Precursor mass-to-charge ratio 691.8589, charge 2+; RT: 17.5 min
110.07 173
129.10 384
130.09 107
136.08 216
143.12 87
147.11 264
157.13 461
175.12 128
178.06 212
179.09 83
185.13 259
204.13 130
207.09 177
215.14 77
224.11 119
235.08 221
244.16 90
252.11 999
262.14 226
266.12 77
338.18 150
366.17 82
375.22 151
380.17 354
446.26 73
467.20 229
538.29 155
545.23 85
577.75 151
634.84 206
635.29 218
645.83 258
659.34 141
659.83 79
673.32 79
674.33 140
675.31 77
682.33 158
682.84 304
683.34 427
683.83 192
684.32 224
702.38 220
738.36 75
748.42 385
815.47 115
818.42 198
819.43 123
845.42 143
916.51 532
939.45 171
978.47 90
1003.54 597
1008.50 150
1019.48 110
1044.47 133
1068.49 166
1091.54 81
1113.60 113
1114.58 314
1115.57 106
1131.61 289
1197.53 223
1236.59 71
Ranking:
#1 [Carbamidomethyl]-GHQSPAPLYLDK, 55%
#2 GH[Carbamidomethyl]QSPAPLYLDK, 25%
The fragments leave the site open.
Measured neutral mass: 1381.703 Da
Matched peaks (top candidate):
- y1, 147.11
- y2, 262.14
- y3, 375.22
- y4, 538.29
- y6, 748.42
- y8, 916.51
- y9, 1003.54
- y10, 1131.61
- y11++, 634.84
- b2, 252.11
- b3, 380.17
- b4, 467.20
- b6, 635.29
- b8, 845.42
- b9, 1008.50
- b11, 1236.59
- y1-H2O, 129.10
- y1-NH3, 130.09
- y10-H2O, 1113.60
- y10-NH3, 1114.58
- a2, 224.11
- prec-NH3++, 683.34
- int(HQ), 266.12
- Imm-H, 110.07
- Imm-Y, 136.08

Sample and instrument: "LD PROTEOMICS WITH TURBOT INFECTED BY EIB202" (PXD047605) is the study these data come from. Organism of origin: Scophthalmus maximus. Turbot were injected intraperitoneally with PBS, live Edwardsiella piscicida EIB202, or inactivated EIB202 to test how immune stimulation changes the liver lipid droplet proteome. Liver lipid droplets were isolated 48 hours after injection and analysed by label-free quantitative proteomics. The sample: material: liver lipid droplets; time: 48 hours post-injection; treatment: PBS injection (control). The sample was digested using trypsin. Tandem mass spectra were obtained on Q Exactive HF by means of HCD fragmentation.